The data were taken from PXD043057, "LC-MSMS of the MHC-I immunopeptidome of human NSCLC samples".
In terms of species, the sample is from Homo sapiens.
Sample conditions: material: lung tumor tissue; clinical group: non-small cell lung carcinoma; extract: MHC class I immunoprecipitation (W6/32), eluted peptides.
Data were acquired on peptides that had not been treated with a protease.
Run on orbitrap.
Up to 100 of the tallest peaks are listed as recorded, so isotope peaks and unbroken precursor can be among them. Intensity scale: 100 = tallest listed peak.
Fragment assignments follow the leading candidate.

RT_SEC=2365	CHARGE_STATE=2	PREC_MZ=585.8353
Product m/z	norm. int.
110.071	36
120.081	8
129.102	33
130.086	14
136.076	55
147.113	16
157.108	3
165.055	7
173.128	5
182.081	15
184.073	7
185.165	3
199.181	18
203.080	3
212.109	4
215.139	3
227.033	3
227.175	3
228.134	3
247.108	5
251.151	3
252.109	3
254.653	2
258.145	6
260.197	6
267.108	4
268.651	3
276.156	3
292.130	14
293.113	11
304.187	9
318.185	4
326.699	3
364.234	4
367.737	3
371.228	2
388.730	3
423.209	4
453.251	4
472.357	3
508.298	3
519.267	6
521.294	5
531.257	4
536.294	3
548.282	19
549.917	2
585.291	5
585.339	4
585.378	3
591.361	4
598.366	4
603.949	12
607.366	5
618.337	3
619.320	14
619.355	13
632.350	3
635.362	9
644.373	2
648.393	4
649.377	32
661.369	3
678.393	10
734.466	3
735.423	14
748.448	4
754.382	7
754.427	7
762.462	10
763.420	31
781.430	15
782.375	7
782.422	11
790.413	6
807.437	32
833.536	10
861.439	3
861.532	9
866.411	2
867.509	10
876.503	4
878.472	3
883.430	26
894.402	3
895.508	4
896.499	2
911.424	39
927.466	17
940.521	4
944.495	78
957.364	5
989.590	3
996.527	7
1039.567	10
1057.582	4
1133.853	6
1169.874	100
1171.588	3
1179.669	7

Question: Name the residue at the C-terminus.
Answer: Y, that is, tyrosine.

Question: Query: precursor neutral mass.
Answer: A neutral mass of 1169.656 Da follows from (m/z − 1.00728) × 2.

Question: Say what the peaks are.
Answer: 182.081 y1, 678.393 y5, 807.437 y6, 944.495 y7, 1057.582 y8, 227.175 b2, 364.234 b3, 649.377 b5, 762.462 b6, 861.532 b7, 989.590 b8, 292.130 y2-H2O, 293.113 y2-NH3, 661.369 y5-NH3, 790.413 y6-NH3, 927.466 y7-NH3, 1039.567 y8-H2O, 632.350 b5-NH3, 199.181 a2, 734.466 a6, 833.536 a7, 423.209 HER internal, 536.294 LHER internal, 110.071 H immonium, 136.076 Y immonium

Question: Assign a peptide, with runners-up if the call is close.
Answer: LLHERIVQY
Assignment confidence: 99%

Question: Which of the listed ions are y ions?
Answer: y1, y5, y6, y7 and y8.

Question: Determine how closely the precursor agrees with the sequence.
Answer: Theory gives m/z 585.8351; the error is then +0.3 ppm.

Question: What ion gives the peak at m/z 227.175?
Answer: m/z 227.175 is due to b2, that is, the first 2 residues (LL), charge 1+.

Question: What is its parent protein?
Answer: Mitogen-activated protein kinase kinase kinase 2 (MAP3K2, Q9Y2U5), residues 413 to 421.